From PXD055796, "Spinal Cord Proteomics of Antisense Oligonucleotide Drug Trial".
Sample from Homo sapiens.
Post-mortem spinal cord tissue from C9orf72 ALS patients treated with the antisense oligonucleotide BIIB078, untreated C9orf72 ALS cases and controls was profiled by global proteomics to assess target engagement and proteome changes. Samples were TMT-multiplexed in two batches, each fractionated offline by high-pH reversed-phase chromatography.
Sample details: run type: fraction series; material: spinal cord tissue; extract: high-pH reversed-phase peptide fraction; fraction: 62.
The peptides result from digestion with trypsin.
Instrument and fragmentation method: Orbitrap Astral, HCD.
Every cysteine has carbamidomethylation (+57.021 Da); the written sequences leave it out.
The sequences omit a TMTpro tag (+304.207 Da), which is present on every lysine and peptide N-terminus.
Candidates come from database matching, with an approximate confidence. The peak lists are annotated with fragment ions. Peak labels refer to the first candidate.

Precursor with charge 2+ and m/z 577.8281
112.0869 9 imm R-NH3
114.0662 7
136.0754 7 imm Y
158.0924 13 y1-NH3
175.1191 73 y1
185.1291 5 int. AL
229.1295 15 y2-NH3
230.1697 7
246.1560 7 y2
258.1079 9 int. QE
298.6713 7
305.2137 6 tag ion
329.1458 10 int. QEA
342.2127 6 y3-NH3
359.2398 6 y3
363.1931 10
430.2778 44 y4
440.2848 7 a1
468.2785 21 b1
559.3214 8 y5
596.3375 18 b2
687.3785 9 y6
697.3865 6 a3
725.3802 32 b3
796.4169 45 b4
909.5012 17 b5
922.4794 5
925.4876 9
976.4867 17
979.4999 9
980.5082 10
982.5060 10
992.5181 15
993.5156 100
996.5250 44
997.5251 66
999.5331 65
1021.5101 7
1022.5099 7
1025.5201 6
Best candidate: YQEALAR (0.99)
Modifications: only the fixed ones
Matched intensity: 48%
Backbone bonds with an ion: 6 of 6
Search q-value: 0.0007
Termini: one end was not made by the enzyme
Residues whose order the peaks leave open: none